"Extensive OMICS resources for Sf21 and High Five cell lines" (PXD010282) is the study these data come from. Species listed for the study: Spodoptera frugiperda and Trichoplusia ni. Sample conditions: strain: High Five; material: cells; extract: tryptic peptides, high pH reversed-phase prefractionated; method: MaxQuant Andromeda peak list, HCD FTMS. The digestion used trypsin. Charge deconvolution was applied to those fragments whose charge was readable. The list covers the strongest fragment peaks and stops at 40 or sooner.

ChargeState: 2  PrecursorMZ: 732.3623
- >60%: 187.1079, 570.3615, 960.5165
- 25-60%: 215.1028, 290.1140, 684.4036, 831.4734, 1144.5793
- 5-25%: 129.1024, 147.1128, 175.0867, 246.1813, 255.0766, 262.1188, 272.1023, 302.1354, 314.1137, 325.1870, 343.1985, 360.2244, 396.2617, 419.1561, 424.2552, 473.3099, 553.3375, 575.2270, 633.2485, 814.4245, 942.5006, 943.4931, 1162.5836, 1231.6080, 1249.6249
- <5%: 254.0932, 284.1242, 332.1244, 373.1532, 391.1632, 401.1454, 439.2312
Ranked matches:
* DVSW[Oxidation]EFNPLNVK: highly likely
PTMs: oxidation on W4
Formula: C67H98N16O21
Precursor mass error: +0.5 ppm
Bond coverage: 10 of 11
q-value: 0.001
Order taken from the database: D1-V2
Labelled peaks:
* 147.11 = y1+
* 246.18 = y2+
* 360.22 = y3+
* 473.31 = y4+
* 570.36 = y5+
* 684.40 = y6+
* 831.47 = y7+
* 960.52 = y8+
* 1162.58 = y9+
* 1249.62 = y10+
* 215.10 = b2+
* 302.14 = b3+
* 633.25 = b5+
* 129.10 = y1-H2O+
* 343.20 = y3-NH3+
* 553.34 = y5-NH3+
* 942.50 = y8-H2O+
* 943.49 = y8-NH3+
* 1144.58 = y9-H2O+
* 1231.61 = y10-H2O+
* 284.12 = b3-H2O+
* 187.11 = a2+
* 262.12 = internal FN
* 272.10 = internal SW[Oxidation]-H2O
* 290.11 = internal SW[Oxidation]
* 314.11 = internal W[Oxidation]E-H2O
* 325.19 = internal NPL
* 332.12 = internal W[Oxidation]E
* 373.15 = internal EFN-H2O
* 391.16 = internal EFN
* 401.15 = internal SW[Oxidation]E-H2O
* 419.16 = internal SW[Oxidation]E
* 424.26 = internal PLNV
* 439.23 = internal NPLN